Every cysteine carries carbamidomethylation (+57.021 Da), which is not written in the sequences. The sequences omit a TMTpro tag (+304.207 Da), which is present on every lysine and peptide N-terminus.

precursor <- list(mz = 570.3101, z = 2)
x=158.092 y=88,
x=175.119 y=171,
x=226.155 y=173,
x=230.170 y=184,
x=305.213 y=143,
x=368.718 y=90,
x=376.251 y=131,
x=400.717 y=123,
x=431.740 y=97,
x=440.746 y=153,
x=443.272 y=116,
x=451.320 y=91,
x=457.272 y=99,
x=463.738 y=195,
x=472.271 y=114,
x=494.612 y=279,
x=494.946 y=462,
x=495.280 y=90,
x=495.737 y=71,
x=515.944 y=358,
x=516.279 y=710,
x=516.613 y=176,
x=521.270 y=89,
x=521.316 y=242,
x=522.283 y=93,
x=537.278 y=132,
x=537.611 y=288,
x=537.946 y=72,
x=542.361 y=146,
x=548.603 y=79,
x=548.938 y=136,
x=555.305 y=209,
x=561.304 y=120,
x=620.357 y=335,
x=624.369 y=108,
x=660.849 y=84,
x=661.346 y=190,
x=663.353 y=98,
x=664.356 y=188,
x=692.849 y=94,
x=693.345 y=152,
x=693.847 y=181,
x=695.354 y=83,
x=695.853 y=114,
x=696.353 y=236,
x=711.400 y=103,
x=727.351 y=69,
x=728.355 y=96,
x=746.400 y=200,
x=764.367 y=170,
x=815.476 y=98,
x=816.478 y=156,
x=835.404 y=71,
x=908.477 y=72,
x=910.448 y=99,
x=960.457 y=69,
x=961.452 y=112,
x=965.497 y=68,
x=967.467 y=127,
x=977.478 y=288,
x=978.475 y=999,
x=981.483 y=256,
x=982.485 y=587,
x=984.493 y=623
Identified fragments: 175.12 y1, 764.37 y8, 376.25 b1, 624.37 b3, 711.40 b4, 908.48 b7, 965.50 b8, 158.09 y1-NH3, 561.30 precursor-H2O++, 305.21 whole tag
Best hit: ATFSGS[Dehydrated]AGR 35%
Observed mass: 1138.606 Da

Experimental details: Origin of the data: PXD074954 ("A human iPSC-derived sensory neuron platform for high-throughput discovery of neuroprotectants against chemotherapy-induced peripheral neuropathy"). Species: Homo sapiens. The study builds a human iPSC-derived sensory neuron model of paclitaxel-induced axon degeneration and screens kinase inhibitors for neuroprotection, identifying STE20 kinases (MAP4K4, MINK1, TNIK) as targets. This dataset holds the 24 high-pH reversed-phase fractions of one TMTpro 18plex phosphoproteome multiplex, in which the compared conditions are mixed within each run. Experimental condition: run type: fraction series; extract: Fe-NTA phosphopeptide enrichment; fraction: 6. Proteins were cut into peptides with trypsin. Mass spectrometer: Orbitrap Ascend. Fragmentation method: HCD.